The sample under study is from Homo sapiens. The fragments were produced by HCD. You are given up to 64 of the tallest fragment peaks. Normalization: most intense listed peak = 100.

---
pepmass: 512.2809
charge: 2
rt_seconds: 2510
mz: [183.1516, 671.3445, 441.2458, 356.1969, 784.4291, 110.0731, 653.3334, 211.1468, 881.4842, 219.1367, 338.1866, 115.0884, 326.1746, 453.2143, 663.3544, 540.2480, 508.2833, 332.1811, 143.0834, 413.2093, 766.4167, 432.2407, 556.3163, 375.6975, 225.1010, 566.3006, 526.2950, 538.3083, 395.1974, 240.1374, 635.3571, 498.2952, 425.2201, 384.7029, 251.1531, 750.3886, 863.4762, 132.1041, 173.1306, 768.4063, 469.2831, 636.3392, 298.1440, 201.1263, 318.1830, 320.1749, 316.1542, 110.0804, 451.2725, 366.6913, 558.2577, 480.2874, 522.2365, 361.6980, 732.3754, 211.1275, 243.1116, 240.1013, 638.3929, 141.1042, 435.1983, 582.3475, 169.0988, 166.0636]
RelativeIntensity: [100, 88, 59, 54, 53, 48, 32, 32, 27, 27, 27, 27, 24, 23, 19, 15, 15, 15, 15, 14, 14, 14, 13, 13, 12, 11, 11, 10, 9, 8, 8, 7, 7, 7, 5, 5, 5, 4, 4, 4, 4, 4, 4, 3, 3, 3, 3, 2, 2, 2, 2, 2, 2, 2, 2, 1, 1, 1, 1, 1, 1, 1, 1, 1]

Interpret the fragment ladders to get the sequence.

The precursor is at m/z 512.2809, its charge is 2+, and its neutral mass is 1022.547 Da.

y series read C-terminus first; origin at water plus a proton (19.018):
y1 132.1041: +113.0863 = L/I
y2 219.1367: +87.0326 = S
y3 356.1969: +137.0602 = H
y4 469.2831: +113.0862 = L/I
y5 556.3163: +87.0332 = S
y6 671.3445: +115.0282 = D
y7 784.4291: +113.0846 = L/I
y8 881.4842: +97.0551 = P
Delta (MH+ - last y): 142.07 = maybe A + A

Here is the b series, read from the N-terminus and starting from a proton (1.007):
b2 143.0834: +142.0761 = maybe A + A
b3 240.1374: +97.0540 = P

The steps fix [142.0761 Da]PLDSLHSL, where a mass stands for residues that they leave open. L stands for leucine or isoleucine, which have the same mass.

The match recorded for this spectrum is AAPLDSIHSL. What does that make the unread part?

- AA: calculated 142.074, observed 142.0761
Its calculated mass is 1022.540 Da, and the precursor gives 1022.547.

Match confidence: 99%
Interpreted peaks: 183.1516 -> int(PL-CO), 671.3445 -> y(6), 441.2458 -> y(8)^2, 356.1969 -> y(3), 784.4291 -> y(7), 110.0731 -> imm. H, 653.3334 -> y(6)-H2O, 211.1468 -> int(PL), 881.4842 -> y(8), 219.1367 -> y(2), 338.1866 -> y(3)-H2O, 115.0884 -> a(2), 326.1746 -> int(PLD), 453.2143 -> int(DSIH), 663.3544 -> int(PLDSIH), 143.0834 -> b(2), 413.2093 -> int(PLDS), 766.4167 -> y(7)-H2O, 432.2407 -> y(8)-H2O^2, 556.3163 -> y(5), 225.1010 -> int(HS), 526.2950 -> int(PLDSI), 538.3083 -> y(5)-H2O, 240.1374 -> b(3), 425.2201 -> int(SIHS), 251.1531 -> int(IH), 863.4762 -> y(8)-H2O, 132.1041 -> y(1), 469.2831 -> y(4), 298.1440 -> int(LDS-H2O), 201.1263 -> y(2)-H2O, 316.1542 -> int(LDS), 451.2725 -> y(4)-H2O, 141.1042 -> int(AP-CO), 169.0988 -> int(AP)